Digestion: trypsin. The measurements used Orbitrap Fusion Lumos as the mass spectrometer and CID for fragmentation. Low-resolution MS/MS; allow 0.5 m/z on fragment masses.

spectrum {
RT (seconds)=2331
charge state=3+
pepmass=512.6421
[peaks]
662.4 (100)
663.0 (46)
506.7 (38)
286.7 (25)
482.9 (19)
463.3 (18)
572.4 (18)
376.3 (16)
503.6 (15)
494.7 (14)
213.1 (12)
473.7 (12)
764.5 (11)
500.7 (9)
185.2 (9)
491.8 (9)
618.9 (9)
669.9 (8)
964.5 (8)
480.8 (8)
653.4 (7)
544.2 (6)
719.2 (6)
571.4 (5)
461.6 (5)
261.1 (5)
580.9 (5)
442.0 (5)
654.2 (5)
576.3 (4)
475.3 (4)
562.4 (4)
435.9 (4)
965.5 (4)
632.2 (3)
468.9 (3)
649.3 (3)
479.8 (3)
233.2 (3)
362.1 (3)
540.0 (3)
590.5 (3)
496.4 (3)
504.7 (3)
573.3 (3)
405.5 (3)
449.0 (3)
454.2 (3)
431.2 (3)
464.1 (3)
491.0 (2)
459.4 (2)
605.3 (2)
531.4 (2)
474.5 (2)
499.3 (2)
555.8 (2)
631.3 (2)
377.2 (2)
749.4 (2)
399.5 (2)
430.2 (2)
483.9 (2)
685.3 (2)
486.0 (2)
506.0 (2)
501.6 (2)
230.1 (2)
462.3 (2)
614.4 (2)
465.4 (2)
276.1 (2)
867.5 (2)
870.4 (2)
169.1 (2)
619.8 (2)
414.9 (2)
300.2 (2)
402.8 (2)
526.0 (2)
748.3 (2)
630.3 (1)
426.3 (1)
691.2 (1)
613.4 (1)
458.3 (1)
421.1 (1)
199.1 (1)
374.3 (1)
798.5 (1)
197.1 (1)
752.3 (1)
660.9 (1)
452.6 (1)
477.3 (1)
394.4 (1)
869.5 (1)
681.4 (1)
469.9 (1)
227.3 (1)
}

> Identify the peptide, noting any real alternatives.
VLSGTIHAGQPVK(+229.16)
Reliability: 99%

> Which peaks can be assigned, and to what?
- y11^2+, 662.4
- p-H2O^3+, 506.7
- b10^2+, 482.9
- y3, 572.4
- y1, 376.3
- b2, 213.1
- b10-H2O^2+ or y12-H2O^3+, 473.7
- a2, 185.2
- y10^2+, 618.9
- b10, 964.5
- y12^2+, 719.2
- b6, 571.4
- b12^2+, 580.9
- y2, 475.3
- y8^2+, 540.0
- y9^2+, 590.5
- y3 isotope, 573.3
- y1 isotope, 377.2

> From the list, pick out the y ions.
y1, y2, y3, y8, y9, y10, y11 and y12.

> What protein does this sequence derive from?
116 kDa U5 small nuclear ribonucleoprotein component (EFTUD2, Q15029), residues 496 to 508.